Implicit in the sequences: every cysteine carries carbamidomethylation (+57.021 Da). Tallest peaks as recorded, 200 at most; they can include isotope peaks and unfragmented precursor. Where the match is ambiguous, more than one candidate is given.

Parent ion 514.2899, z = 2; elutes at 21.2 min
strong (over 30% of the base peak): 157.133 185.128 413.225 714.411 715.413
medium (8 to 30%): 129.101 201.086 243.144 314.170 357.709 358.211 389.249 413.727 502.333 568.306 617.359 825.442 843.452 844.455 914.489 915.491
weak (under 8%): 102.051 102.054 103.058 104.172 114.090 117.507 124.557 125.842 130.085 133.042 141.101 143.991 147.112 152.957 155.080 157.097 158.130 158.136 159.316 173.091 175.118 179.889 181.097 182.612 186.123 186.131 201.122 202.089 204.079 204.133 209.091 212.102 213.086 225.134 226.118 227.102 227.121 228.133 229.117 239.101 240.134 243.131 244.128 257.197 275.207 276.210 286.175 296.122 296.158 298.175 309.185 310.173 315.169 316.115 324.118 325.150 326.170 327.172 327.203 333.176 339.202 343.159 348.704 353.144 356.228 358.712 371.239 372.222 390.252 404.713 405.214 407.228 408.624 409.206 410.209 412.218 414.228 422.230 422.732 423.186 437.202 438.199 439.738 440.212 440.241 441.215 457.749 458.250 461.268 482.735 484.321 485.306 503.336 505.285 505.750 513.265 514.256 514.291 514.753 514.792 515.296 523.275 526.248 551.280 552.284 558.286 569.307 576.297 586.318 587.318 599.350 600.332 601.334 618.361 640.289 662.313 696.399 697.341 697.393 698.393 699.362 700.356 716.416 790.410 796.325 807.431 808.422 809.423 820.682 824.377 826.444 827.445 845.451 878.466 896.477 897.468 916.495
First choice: LAEPDINKK (0.99)
Mods: none
Calculated monoisotopic mass: 1026.5710 Da
Bond coverage: 8 of 8
Protein: ATPase involved in DNA repair (Fjoh_4740, A5FAN4)
Taxon: Flavobacterium johnsoniae
Identified fragments: 714.411 is y6, 185.128 is b2, 157.133 is a2, 413.225 is y7-H2O++, 715.413 is y6 isotope, 357.709 is y6++, 914.489 is y8, 843.452 is y7, 413.727 is y7-H2O++ isotope, 825.442 is y7-H2O, 502.333 is y4, 389.249 is y3, 568.306 is PDINK internal, 314.170 is b3, 201.086 is AE internal, 915.491 is y8 isotope, 358.211 is y6++ isotope, 617.359 is y5, 129.101 is y1-H2O, 844.455 is y7 isotope, 243.144 is NK internal, 826.444 is y7-H2O isotope, 102.054 is immonium E, 440.212 is PDIN internal, 186.131 is b2 isotope, 147.112 is y1, 213.086 is PD internal, 514.291 is precursor++, 275.207 is y2, 209.091 is EP-H2O internal, 716.416 is y6 2nd isotope, 414.228 is y7-H2O++ 2nd isotope, 503.336 is y4 isotope, 696.399 is y6-H2O, 173.091 is AE-CO internal, 372.222 is y3-NH3, 158.136 is a2 isotope, 457.749 is y8++, 569.307 is PDINK internal isotope, 326.170 is PDI internal, 618.361 is y5 isotope, 514.792 is precursor++ isotope, 130.085 is y1-NH3, 201.122 is DI-CO internal, 286.175 is a3, 916.495 is y8 2nd isotope, 422.230 is y7++, 390.252 is y3 isotope, 600.332 is y5-NH3, 458.250 is y8++ isotope, 441.215 is PDIN internal isotope, 897.468 is y8-NH3, 257.197 is y2-H2O, 485.306 is y4-NH3, 896.477 is y8-H2O, 356.228 is INK internal, 845.451 is y7 2nd isotope, 358.712 is y6++ 2nd isotope, 348.704 is y6-H2O++, 309.185 is y5++, 515.296 is precursor++ 2nd isotope, 526.248 is b5, 422.732 is y7++ isotope, 296.158 is b3-H2O, 229.117 is DI internal, 827.445 is y7-H2O 2nd isotope, 371.239 is y3-H2O, 228.133 is IN internal, 276.210 is y2 isotope, 343.159 is DIN internal, 601.334 is y5-NH3 isotope, 484.321 is y4-H2O, 505.285 is precursor-H2O++, 599.350 is y5-H2O, 202.089 is AE internal isotope, 327.172 is PDI internal isotope, 227.102 is EP internal, 103.058 is immonium E isotope

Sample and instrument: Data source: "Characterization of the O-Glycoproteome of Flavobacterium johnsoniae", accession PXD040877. The sample was prepared from Flavobacterium johnsoniae UW101. Conditions of this sample: strain: UW101; material: soluble fraction; extract: SDS-PAGE gel bands, trypsin digest. Proteins were digested with trypsin. Which instrument? Orbitrap Fusion Lumos.